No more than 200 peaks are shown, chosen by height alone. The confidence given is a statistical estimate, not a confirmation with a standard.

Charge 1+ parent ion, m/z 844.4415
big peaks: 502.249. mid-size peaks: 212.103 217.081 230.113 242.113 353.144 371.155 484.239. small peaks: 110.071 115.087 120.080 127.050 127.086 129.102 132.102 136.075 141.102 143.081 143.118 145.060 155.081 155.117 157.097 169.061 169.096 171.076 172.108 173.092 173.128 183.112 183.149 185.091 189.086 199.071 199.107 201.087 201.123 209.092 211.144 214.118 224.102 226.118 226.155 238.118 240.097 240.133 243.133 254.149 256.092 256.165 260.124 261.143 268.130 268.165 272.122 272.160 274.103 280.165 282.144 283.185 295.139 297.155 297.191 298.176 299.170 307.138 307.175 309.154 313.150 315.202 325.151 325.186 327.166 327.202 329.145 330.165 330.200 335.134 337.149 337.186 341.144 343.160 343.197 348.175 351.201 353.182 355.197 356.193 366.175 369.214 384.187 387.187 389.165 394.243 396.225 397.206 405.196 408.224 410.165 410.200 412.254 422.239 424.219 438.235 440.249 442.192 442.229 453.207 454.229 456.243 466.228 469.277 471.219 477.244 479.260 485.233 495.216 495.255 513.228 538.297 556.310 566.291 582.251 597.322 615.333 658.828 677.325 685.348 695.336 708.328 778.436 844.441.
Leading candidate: AASLPGSEL (high)
Chemical formula: C36H61N9O14 | Error: +0.5 ppm | Explained intensity: 68% | Bonds covered: 7 of 8 | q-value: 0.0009 | Source protein: Protein transport protein Sec16A (SEC16A, O15027) | Location: 2269-2277 | Neutral mass: 843.434 Da | Residues whose order the peaks leave open: none
Peaks accounted for:
502.249	y5
371.155	internal-PGSE
230.113	b3
242.113	internal-PGS
484.239	y5-H2O
217.081	internal-SE
155.081	internal-PG
615.333	y6
143.081	b2
325.186	b4-H2O
315.202	a4
243.133	y2-H2O
387.187	y4-H2O
256.092	internal-GSE-H2O
274.103	internal-GSE
348.175	y3
405.196	y4
224.102	internal-PGS-H2O
330.165	y3-H2O
115.087	a2
280.165	internal-SLP-H2O
173.128	internal-SL-CO
261.143	y2
189.086	internal-SE-CO
211.144	internal-LP
844.441	precursor
145.060	internal-GS
355.197	internal-SLPG
199.071	internal-SE-H2O
343.197	b4
254.149	internal-ASL-H2O
183.149	internal-LP-CO
127.086	internal-PG-CO
566.291	b7-H2O
412.254	a5
479.260	b6-H2O
201.123	internal-SL
268.165	internal-LPG
272.160	internal-ASL
695.336	b8-H2O
597.322	y6-H2O
127.050	internal-GS-H2O
132.102	y1
422.239	b5-H2O
298.176	internal-SLP
183.112	internal-SL-H2O
440.249	b5
369.214	internal-ASLP

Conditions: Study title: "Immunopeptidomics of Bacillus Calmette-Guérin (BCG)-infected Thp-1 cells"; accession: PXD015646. Sample details: organism: Homo sapiens infected with Mycobacterium bovis BCG; strain: THP-1; material: macrophage-like cells (PMA-differentiated); treatment: infection with BCG-GFP; extract: HLA class I-bound peptides (W6/32 immunoprecipitation); fraction: pooled even HPLC fractions. The samples were not digested with a protease. The experiment used Orbitrap Fusion Lumos as its mass spectrometer.